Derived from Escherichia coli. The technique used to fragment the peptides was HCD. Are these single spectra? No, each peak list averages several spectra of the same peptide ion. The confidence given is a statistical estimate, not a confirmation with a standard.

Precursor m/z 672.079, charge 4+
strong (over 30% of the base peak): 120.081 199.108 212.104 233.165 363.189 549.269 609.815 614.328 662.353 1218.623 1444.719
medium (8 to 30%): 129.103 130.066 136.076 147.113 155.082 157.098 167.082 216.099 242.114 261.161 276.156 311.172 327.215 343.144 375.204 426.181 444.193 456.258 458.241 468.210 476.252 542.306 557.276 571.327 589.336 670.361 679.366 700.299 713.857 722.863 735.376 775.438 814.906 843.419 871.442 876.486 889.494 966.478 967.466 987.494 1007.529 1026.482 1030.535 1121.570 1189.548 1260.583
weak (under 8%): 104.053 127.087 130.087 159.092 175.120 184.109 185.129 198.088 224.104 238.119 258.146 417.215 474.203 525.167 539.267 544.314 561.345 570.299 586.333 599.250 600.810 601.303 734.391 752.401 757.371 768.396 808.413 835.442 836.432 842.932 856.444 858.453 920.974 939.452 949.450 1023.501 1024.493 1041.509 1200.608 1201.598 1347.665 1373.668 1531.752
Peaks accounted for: y1 +K = 147.113; y2 +E = 276.156; y3 +S = 363.189; y4 +W = 549.269; y5 +L = 662.353; y6 +I = 775.438; y7 +T = 876.486; y8 +M = 1007.529; y9 +N = 1121.570; y10 +P = 1218.623; y10 2+ = 609.815; y11 +E = 1347.665; y12 +P = 1444.719; y12 2+ = 722.863; y13 +S = 1531.752; y14 2+ +P = 814.906; y15 2+ +G = 843.419; y17 2+ +TM(ox) = 967.466; b2 +FL = 261.161; b3 +N = 375.204; b4 +T = 476.252; b5 +L = 589.336; b6 +Y = 752.401; y1-H2O = 129.103; y1-NH3 = 130.087; y2-H2O = 258.146; y10-H2O = 1200.608; y10-NH3 = 1201.598; y10-H2O 2+ = 600.810; y10-NH3 2+ = 601.303; y12-H2O 2+ = 713.857; y13-H2O 2+ = 757.371; b4-H2O = 458.241; b5-H2O = 571.327; b6-H2O = 734.391; b6-NH3 = 735.376; b7-H2O = 835.442; a2 = 233.165; a5 = 561.345; int GP-CO = 127.087; int GP = 155.082; int PN-CO = 184.109; int NT-H2O = 198.088; int PN = 212.104; int NT = 216.099; int GPS-H2O = 224.104; int GPS = 242.114; int PNM = 343.144; int PNMT = 444.193; int PNMTI = 557.276; int PNMTIL = 670.361; immonium M = 104.053; immonium F = 120.081; immonium Y = 136.076; immonium W = 159.092; b7-H2O 13C = 836.432
Peptide candidates:
1. FLNTLYTM(ox)GPSPEPNMTILWSEK (firm)
Chemical formula: C122H185N27O37S2; Calculated mass: 2684.2866 Da; Bond coverage: 20 of 22; Protein: Formate acetyltransferase 1 (pflB, P09373); Position in protein: 357-379; Protein's organism: Escherichia coli